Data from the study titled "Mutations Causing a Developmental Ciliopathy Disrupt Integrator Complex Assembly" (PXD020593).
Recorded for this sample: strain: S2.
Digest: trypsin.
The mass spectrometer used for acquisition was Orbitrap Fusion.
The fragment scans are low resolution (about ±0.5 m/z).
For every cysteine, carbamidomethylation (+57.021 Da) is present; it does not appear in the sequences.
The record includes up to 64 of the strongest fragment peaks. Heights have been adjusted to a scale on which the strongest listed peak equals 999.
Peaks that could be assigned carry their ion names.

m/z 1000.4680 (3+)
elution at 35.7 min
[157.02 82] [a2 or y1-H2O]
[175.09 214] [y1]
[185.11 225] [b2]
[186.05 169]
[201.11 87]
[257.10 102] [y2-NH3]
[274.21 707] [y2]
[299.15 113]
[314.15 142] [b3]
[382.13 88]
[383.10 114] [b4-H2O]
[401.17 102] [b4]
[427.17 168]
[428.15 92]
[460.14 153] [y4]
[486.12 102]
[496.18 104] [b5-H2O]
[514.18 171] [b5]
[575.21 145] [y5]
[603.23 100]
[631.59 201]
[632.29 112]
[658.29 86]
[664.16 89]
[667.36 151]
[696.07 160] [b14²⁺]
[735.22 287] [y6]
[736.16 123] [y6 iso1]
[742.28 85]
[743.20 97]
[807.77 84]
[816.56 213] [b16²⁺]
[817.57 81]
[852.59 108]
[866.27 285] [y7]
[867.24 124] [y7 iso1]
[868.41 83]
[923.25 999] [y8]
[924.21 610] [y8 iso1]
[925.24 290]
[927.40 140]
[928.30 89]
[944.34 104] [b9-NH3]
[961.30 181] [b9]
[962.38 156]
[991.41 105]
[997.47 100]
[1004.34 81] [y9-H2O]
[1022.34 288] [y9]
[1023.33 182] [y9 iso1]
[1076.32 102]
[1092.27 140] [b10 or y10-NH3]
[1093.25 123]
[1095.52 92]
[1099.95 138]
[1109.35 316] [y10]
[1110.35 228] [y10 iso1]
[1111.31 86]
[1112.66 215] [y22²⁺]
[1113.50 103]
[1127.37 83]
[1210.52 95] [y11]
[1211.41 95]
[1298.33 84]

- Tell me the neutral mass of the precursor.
  2998.382 Da = 3 × (m/z − 1.00728).

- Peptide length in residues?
  Peptide length = 29 residues.

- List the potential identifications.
  1. IAESLFDNAMLGAGQLASTSVGMCDADVR (prob. 0.99)

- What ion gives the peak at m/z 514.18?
  The m/z 514.18 peak is b5, meaning the first 5 residues (IAESL), charge 1+.

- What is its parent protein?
  Brahma associated protein 55kD (Bap55, Q7K012, Drosophila melanogaster), residues 309 to 337.